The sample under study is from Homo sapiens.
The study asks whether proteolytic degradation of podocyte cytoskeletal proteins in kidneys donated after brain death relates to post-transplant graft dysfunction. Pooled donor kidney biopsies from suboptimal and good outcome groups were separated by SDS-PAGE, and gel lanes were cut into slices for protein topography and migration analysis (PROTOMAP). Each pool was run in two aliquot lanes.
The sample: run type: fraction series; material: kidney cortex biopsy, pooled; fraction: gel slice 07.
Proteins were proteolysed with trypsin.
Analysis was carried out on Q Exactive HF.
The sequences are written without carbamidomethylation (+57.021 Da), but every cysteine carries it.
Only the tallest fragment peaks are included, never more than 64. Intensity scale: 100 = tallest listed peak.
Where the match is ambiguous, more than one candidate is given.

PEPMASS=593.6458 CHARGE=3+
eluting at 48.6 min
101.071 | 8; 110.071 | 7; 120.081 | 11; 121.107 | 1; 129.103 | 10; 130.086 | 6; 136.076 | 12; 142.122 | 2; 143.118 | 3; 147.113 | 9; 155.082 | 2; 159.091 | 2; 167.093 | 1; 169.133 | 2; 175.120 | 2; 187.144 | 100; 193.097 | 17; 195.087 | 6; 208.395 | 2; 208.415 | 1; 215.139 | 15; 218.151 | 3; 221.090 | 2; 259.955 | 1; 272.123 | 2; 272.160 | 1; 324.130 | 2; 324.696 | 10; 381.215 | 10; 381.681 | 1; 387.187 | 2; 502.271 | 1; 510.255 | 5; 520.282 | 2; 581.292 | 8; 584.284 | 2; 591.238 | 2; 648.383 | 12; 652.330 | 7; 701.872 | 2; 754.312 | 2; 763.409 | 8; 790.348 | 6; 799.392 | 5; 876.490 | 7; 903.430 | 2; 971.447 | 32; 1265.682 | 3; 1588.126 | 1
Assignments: 147.113 = y_1 +K, 648.383 = y_5, 324.696 = y_5++, 763.409 = y_6 +D, 876.490 = y_7 +L, 1265.682 = y_10 +EFI, 701.872 = y_11++ +H, 520.282 = y_13+++ +VG, 221.090 = b_2 +GY, 790.348 = b_7, 903.430 = b_8 +I, 129.103 = y_1-H2O, 130.086 = y_1-NH3, 193.097 = a_2, 324.130 = int(GHE), 502.271 = int(TRPF), 110.071 = Imm-H, 120.081 = Imm-F, 136.076 = Imm-Y
Proposed peptides:
- GYVGHEFILDTRPFK	firm
Elemental formula: C84H123N21O22
Monoisotopic mass: 1777.9152 Da
Error: +0.2 ppm
Backbone bonds with an ion: 8 of 14
Protein: Glycine dehydrogenase (decarboxylating), mitochondrial (GLDC, P23378)
Residues: 857-871
Neutral mass: 1777.916 Da
Order taken from the database: G1-Y2, V3-G4, E6-F7, T11-F14